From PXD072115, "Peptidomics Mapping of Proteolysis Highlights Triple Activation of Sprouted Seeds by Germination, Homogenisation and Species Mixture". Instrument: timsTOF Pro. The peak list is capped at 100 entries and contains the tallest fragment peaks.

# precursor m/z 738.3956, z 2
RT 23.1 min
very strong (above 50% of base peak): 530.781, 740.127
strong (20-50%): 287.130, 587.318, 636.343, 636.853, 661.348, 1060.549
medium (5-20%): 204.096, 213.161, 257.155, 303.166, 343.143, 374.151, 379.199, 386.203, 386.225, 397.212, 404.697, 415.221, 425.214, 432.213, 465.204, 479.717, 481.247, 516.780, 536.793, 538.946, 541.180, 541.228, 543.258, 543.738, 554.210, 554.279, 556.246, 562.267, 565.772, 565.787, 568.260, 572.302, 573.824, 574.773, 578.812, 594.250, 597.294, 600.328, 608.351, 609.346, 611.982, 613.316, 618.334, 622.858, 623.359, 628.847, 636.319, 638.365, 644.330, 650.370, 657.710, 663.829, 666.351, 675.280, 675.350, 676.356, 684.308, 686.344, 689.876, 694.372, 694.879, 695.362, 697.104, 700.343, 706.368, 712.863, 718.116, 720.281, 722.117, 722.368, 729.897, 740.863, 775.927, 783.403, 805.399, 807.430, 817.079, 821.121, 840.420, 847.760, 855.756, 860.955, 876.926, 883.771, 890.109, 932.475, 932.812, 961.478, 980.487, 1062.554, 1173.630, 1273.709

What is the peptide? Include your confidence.
TGQVLHPNGGVIVNA (strong)

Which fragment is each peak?
204.10 → y2+
303.17 → y3+
287.13 → b3+
386.20 → b4+
636.34 → b6+
961.48 → b10+
481.25 → b10++
1060.55 → b11+
530.78 → b11++
1173.63 → b12+
587.32 → b12++
636.85 → b13++
618.33 → b6-H2O+
415.22 → b8-H2O++
578.81 → b12-NH3++
608.35 → a6+
729.90 → p-NH3++
425.21 → int. PNGGV

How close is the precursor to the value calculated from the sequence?
The expected m/z is 738.4019, making the error -8.5 ppm.